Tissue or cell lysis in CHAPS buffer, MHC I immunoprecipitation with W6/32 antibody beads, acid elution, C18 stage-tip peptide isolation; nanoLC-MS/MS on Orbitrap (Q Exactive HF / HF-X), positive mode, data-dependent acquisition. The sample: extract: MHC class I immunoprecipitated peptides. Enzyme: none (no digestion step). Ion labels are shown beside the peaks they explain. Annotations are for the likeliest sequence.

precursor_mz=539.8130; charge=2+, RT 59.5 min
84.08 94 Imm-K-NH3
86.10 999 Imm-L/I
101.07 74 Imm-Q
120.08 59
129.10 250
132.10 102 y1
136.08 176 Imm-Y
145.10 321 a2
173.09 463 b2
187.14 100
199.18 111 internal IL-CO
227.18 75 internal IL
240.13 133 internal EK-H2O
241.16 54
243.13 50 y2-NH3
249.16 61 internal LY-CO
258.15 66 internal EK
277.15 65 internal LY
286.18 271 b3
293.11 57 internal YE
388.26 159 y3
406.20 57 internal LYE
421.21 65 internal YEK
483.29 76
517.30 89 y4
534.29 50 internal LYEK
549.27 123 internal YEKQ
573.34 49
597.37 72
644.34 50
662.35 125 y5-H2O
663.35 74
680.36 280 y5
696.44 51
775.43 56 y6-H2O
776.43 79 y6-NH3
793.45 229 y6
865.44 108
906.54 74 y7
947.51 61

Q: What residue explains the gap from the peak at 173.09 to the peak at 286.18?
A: Observed difference: 113.09. Matching residue: leucine or isoleucine (L/I). Residue mass: 113.08.

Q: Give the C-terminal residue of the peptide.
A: The residue is leucine or isoleucine (L/I).

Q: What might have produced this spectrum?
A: TAILYEKQL
Est. probability: 0.99